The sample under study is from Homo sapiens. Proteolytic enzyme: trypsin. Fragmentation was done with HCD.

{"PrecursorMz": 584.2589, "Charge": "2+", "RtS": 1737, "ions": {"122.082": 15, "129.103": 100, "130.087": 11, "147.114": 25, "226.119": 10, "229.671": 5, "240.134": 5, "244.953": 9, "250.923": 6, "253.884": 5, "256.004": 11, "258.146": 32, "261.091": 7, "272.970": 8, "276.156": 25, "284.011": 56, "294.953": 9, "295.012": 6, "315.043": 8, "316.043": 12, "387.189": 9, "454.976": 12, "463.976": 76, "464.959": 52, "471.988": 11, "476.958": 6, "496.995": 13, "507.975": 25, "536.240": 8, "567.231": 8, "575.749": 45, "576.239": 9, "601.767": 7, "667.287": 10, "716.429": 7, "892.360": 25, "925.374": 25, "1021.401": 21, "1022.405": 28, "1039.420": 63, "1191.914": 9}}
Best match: KNEEMMEQ[Deamidated]K
Estimated confidence: 0.99
Mods: deamidation on Q8
Elemental formula: C46H78N12O19S2
Error: +7.3 ppm
Intensity explained: 52%
Backbone bonds with an ion: 6 of 8
Protein match: Guanylate-binding protein 2 (GBP2, P32456)
Protein's organism: Homo sapiens
Order taken from the database: M6-E7
Matched peaks:
y1-H2O: 129.103
y1-NH3: 130.087
y1: 147.114
b2-NH3: 226.119
y2-H2O: 258.146
y2: 276.156
y3-H2O: 387.189
y4: 536.240
p-NH3²⁺: 575.749
y5: 667.287
b7: 892.360
y7: 925.374
b8: 1021.401
y8-NH3: 1022.405
y8: 1039.420